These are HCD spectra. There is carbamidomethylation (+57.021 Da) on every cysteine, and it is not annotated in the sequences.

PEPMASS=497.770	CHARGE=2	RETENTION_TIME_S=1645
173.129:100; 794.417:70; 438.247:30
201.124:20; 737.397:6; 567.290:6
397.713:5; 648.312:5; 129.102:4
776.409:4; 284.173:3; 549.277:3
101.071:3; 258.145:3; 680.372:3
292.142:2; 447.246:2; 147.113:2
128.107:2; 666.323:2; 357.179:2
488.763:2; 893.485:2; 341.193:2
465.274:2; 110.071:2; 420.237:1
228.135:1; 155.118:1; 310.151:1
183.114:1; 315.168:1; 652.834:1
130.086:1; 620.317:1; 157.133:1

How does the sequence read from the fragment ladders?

The precursor appears at m/z 497.770 with charge 2+; its neutral mass is 993.525 Da.

Take water plus a proton (19.018) as the start and read the y series from the C-terminus:
y1 147.113: +128.095 = K
y2 284.173: +137.060 = H
y3 341.193: +57.020 = G
y4 438.247: +97.054 = P
y5 567.290: +129.043 = E
y6 680.372: +113.082 = L/I
y7 737.397: +57.025 = G
y8 794.417: +57.020 = G
y9 893.485: +99.068 = V
Delta mass, final y ion to intact peptide (MH+): 101.05 = T

b series (read from the N-terminus; start 1.007, a proton):
b2 201.124: +200.117 = maybe L/I + S, or T + V; order not shown
b3 258.145: +57.021 = G
b4 315.168: +57.023 = G

The peptide in the match is TVGGLEPGHK, at 993.524 Da by calculation. Note that the steps do not separate L from I.

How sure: 99%
Explained peaks:
immonium H	110.071
y1-H2O	129.102
y1-NH3	130.086
y1	147.113
a2	173.129
b2-H2O	183.114
b2	201.124
GGL internal	228.135
b3	258.145
y2	284.173
PGH internal	292.142
b4	315.168
y3	341.193
GGLE internal	357.179
y8^2	397.713
y4-H2O	420.237
y4	438.247
y9^2	447.246
precursor-H2O^2	488.763
y5-H2O	549.277
y5	567.290
y6	680.372
y7	737.397
y8-H2O	776.409
y8	794.417
y9	893.485